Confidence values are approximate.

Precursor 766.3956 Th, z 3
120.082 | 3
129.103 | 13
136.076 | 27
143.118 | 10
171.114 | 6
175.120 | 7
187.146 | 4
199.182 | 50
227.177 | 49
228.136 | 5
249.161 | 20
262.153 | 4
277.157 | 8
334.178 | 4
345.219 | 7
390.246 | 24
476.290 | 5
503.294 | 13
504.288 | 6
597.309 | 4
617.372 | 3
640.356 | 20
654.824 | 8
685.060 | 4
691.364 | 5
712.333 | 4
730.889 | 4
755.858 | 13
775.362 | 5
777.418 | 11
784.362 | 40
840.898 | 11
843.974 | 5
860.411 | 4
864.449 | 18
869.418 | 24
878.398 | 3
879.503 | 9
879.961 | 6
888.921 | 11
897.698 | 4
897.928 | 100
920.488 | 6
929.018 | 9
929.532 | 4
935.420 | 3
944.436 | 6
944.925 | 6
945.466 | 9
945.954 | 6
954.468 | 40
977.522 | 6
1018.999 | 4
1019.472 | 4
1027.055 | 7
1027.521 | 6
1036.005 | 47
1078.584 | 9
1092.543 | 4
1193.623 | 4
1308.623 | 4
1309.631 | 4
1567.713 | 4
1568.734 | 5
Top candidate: IIYLGGLGSDDDTLSHHLQSR
Assignment confidence: 0.99
PTMs: none
Monoisotopic mass: 2296.1448 Da
From protein: DUF2867 domain-containing protein (C3Y92_16105, A0A4P6HR32)
Position in protein: 111-131
Residues whose order the peaks leave open: L4-G5
Fragment matches:
Y immonium 136.076
int. LG-CO 143.118
int. LG 171.114
y1 175.120
a2 199.182
b2 227.177
int. LGG 228.136
int. IY-CO 249.161
y2 262.153
int. IY 277.157
int. YLG 334.178
b3 390.246
y4 503.294
y10^2 597.309
b6 617.372
y5 640.356
y11^2 654.824
y12^2 712.333
y13^2 755.858
y14-H2O^2 775.362
y6 777.418
y14^2 784.362
y15^2 840.898
y16-H2O^2 860.411
y7 864.449
y16^2 869.418
b17-H2O^2 888.921
b17^2 897.928
b18-H2O^2 945.466
y18-NH3^2 945.954
b18^2 954.468
y8 977.522
y19^2 1036.005
y9 1078.584
y20^2 1092.543
y10 1193.623
y11 1308.623
y11+i 1309.631
y14 1567.713

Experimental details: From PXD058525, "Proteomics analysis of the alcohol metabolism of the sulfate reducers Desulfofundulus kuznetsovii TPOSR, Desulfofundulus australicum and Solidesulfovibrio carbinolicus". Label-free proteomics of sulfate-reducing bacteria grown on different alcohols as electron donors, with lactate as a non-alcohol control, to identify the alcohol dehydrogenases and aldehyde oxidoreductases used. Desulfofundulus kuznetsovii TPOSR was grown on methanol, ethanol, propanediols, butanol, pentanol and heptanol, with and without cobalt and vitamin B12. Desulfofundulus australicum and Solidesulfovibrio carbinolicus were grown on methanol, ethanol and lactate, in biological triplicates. Conditions of this sample: material: cells; genotype: wild type; treatment: electron donor: methanol; dose: 20 mM; medium: sulfate basal medium with cobalt and vitamin B12; time: mid-exponential phase. Proteolytic enzyme: trypsin. The peptide ions were fragmented by HCD; the mass spectrometer was Orbitrap Exploris 480.